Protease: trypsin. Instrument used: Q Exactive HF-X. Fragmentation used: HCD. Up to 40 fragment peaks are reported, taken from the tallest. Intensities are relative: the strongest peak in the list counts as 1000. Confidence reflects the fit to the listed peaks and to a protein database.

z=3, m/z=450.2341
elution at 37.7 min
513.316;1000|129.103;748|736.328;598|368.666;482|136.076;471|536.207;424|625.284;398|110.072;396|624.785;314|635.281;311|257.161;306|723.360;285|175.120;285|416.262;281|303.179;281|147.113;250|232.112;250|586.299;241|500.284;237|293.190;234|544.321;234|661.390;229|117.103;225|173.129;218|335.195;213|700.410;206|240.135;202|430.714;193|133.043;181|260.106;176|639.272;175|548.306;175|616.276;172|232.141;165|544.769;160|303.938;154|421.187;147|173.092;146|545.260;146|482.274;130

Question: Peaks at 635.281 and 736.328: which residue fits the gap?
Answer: Taking the difference yields 101.047, in agreement with threonine (T), residue mass 101.048.

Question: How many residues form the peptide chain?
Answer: It has 12 residues.

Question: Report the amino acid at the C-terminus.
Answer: The residue is lysine (K).

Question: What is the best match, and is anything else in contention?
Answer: GKINSITVDNC(+57.02)K
How sure: high, 99%

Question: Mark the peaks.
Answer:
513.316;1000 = ?|129.103;748 = y_1-H2O|736.328;598 = y_6|368.666;482 = y_6(2+)|136.076;471 = ?|536.207;424 = y_4|625.284;398 = ?|110.072;396 = ?|624.785;314 = ?|635.281;311 = y_5|257.161;306 = ?|723.360;285 = ?|175.120;285 = ?|416.262;281 = ?|303.179;281 = ?|147.113;250 = y_1|232.112;250 = ?|586.299;241 = ?|500.284;237 = b_5|293.190;234 = ?|544.321;234 = ?|661.390;229 = ?|117.103;225 = ?|173.129;218 = ?|335.195;213 = ?|700.410;206 = ?|240.135;202 = ?|430.714;193 = ?|133.043;181 = immonium C(cam)|260.106;176 = ?|639.272;175 = ?|548.306;175 = ?|616.276;172 = ?|232.141;165 = ?|544.769;160 = ?|303.938;154 = ?|421.187;147 = y_3|173.092;146 = ?|545.260;146 = ?|482.274;130 = b_5-H2O